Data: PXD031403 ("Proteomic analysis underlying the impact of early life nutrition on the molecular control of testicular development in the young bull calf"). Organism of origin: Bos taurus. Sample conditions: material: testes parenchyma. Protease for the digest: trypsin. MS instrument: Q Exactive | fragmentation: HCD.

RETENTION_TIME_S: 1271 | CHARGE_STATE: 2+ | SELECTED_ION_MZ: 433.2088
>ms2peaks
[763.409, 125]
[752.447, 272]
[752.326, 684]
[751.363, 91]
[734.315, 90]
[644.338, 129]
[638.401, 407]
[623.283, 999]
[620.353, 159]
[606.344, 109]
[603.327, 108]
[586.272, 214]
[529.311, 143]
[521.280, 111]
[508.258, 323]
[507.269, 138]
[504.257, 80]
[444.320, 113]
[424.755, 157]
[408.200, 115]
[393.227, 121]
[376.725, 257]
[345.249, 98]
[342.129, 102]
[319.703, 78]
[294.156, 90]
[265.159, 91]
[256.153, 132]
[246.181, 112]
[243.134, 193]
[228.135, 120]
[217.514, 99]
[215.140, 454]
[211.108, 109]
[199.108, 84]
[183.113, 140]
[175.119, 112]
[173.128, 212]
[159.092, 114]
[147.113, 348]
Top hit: IEDMTTR
Estimated probability: 95%
Mods: none; Theoretical neutral mass: 864.4011 Da; Precursor mass error: +2.2 ppm; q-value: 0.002; Order not shown by the fragments: M4-T6
Labelled peaks: y1 = 175.119 | a2 = 215.140 | b2 = 243.134 | y4 = 508.258 | y5 = 623.283 | y6-H2O = 734.315 | y6 = 752.326
Probable co-eluting peptide: LNGHVVVK/2 at m/z 433.27, with y1 = 147.113 | b2 = 228.135 | y2 = 246.181 | y3 = 345.249 | y4 = 444.320 | b5 = 521.280 | b6 = 620.353 | y6 = 638.401 | y7 = 752.447